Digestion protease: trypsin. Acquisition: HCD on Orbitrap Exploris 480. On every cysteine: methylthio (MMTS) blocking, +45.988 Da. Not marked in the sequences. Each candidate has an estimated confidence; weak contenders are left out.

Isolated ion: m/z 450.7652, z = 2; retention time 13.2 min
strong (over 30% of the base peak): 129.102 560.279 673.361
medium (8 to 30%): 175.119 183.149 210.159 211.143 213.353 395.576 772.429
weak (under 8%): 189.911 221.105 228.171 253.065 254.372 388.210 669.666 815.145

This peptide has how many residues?
Number of residues: 8.

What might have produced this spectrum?
KVIANAER - 0.99

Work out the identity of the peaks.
{"175.12": "y1", "210.16": "b2-H2O", "211.14": "b2-NH3", "228.17": "b2", "560.28": "y5", "673.36": "y6", "772.43": "y7"}

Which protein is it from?
Uncharacterized protein (Mp_1g01130, A0AAF6AK76), residues 1198 to 1205 (shared; other genes: 1).

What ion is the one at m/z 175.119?
That peak, m/z 175.119, is y1: the last residue (R), charge 1+.

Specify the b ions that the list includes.
b2.